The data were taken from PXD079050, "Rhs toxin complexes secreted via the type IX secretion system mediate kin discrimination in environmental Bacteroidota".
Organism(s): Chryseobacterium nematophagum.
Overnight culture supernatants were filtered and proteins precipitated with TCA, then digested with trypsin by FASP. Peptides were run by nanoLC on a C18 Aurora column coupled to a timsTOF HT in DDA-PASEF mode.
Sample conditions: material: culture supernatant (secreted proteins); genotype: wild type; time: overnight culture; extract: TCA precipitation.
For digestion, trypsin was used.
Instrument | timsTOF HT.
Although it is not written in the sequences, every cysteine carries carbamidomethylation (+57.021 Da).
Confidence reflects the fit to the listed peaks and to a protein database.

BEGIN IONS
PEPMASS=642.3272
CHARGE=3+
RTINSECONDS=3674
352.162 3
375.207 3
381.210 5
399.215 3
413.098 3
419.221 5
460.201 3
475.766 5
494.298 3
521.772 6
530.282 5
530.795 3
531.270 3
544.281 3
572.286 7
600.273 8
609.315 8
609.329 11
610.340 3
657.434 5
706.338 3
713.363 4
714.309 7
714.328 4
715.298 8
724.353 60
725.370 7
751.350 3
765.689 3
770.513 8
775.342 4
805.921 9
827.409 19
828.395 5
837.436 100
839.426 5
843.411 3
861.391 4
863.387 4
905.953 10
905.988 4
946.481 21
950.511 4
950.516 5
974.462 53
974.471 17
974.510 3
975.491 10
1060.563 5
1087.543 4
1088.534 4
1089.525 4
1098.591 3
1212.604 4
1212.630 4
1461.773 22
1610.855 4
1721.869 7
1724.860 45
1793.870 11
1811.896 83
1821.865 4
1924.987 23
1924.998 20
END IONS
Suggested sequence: LSDFHINFILDDISFK as its M+1 isotope
Certainty: 90%
Mods: none
Formula: C91H134N20O26
Calculated mass: 1922.9778 Da
Bond coverage: 11 of 15
Observed mass: 1923.960 Da (M+1 peak)
Fragment annotation: y3 (381.210), y7++ (419.221), y8++ (475.766), y4 (494.298), b9++ (544.281), a5 (572.286), b5 (600.273), y5 (609.329), y6-H2O (706.338), b6 (713.363), y6 (724.353), b7 (827.409), y7 (837.436), y15++ (905.953), a8 (946.481), y8 (950.516), b8 (974.471), b9 (1087.543), y12 (1461.773), y15-NH3 (1793.870)